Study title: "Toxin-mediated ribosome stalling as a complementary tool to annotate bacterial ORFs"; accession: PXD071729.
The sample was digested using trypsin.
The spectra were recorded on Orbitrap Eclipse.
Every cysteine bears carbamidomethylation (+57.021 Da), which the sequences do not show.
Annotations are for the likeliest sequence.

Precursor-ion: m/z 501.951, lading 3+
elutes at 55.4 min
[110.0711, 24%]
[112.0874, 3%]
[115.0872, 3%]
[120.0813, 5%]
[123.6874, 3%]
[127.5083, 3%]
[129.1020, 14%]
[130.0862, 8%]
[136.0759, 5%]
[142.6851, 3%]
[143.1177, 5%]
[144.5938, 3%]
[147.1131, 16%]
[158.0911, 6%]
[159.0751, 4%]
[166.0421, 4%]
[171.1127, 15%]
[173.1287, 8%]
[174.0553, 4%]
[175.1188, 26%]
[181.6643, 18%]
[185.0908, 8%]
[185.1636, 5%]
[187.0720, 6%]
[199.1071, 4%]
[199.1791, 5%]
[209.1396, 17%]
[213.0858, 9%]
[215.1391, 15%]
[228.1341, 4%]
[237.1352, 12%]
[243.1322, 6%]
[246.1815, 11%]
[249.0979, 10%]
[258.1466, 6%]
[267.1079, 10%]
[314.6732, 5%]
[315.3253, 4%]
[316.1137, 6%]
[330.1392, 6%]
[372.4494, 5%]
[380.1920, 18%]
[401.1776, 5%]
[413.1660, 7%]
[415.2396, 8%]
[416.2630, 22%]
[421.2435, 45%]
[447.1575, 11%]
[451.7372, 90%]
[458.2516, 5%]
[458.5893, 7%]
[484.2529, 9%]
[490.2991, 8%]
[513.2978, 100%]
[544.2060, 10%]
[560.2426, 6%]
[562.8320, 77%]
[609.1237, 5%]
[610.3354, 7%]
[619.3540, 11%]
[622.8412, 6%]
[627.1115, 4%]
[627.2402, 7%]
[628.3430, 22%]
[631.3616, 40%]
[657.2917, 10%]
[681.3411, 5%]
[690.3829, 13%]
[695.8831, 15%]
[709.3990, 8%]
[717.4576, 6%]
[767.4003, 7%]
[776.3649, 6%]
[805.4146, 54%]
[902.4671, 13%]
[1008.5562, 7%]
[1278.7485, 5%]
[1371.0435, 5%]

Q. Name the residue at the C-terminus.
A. The residue is arginine (R).

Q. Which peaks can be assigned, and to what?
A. [(175.1188, "y(1)+"), (416.2630, "y(3)+"), (628.3430, "y(5)+"), (314.6732, "y(5)++"), (513.2978, "y(9)++"), (562.8320, "y(10)++"), (631.3616, "y(11)++"), (421.2435, "y(11)+++"), (695.8831, "y(12)++"), (243.1322, "b(2)+"), (380.1920, "b(3)+"), (158.0911, "y(1)-NH3+"), (610.3354, "y(5)-H2O+"), (1008.5562, "y(9)-NH3+"), (215.1391, "a(2)+"), (228.1341, "int VGA"), (110.0711, "imm H"), (112.0874, "imm R-NH3")]

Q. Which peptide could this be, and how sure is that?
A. LEHVGAIRPDQLR
Reliability: secure
Runners-up: -